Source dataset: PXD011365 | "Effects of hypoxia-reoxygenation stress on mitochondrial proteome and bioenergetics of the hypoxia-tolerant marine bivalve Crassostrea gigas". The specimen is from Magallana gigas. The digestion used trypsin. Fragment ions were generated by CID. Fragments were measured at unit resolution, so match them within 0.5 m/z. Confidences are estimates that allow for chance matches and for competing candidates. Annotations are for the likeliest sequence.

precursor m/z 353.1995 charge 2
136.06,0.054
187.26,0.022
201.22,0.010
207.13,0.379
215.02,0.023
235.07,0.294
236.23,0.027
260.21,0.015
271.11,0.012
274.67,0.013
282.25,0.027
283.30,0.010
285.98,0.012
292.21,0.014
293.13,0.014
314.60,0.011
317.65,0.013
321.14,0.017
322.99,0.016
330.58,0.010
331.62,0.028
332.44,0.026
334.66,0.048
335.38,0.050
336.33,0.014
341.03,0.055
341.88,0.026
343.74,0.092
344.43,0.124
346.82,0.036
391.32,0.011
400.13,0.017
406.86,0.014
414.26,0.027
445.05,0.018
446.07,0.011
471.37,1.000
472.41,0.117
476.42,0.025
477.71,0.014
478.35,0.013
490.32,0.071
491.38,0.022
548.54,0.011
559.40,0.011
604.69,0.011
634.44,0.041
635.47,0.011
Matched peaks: 471.37 (y5) | 207.13 (a2) | 235.07 (b2) | 344.43 (prec-18^2+) | 472.41 (y5 iso1) | 136.06 (imm(Y)) | 634.44 (y6) | 414.26 (y4) | 635.47 (y6 iso1)
Peptide call: AYGPGLK (0.99)
Mods: none | Molecular formula: C33H52N8O9 | Precursor error: -1.8 ppm | Intensity explained: 70% | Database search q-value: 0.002 | Measured neutral mass: 704.384 Da | Stretches of unproven order: P4-K7